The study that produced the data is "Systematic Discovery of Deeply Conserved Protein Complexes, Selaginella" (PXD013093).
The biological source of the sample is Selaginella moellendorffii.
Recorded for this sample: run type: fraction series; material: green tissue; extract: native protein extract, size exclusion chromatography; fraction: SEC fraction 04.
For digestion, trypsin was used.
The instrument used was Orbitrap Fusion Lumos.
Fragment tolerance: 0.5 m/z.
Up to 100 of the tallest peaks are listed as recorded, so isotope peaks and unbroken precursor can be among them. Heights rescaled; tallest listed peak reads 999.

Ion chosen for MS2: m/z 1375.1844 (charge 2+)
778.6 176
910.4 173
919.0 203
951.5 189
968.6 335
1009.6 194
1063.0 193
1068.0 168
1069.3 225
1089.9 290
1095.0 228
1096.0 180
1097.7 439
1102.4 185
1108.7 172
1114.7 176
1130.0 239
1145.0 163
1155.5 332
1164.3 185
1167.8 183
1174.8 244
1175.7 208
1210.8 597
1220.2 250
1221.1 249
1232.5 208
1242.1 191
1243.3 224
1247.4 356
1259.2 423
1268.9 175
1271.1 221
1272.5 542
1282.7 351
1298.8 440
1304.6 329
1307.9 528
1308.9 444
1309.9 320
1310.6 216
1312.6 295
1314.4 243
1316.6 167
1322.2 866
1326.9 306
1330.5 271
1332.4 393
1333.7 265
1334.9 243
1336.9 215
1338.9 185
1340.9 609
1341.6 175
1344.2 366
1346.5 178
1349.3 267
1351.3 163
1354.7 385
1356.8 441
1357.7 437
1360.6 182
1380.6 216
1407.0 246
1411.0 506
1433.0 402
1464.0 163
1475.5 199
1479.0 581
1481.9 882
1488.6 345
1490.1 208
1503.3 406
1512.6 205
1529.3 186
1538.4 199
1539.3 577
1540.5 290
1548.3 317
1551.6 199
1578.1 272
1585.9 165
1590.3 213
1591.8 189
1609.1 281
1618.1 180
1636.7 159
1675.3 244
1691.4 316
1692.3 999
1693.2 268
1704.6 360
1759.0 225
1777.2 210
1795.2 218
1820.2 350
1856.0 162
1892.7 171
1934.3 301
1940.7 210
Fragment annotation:
m/z 968.6: y8+
m/z 1097.7: y9+ +E
m/z 1210.8: y10+ +I
m/z 1411.0: y12+ +TV
m/z 1481.9: y13+ +A
m/z 1692.3: y15+ +PI
m/z 1820.2: y16+ +Q
m/z 1934.3: y17+ +N
m/z 1268.9: b13+
m/z 1693.2: y15+ 13C
Hits:
1. SVSSLSPASNQPIATVIEGSLEDYER	probable
Molecular formula: C117H189N31O45
Precursor error: +3.2 ppm
Explained intensity: 16%
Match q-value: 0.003
Observed mass: 2748.354 Da
Residues whose order the peaks leave open: S1-S9, P12-I13, T15-V16, G19-R26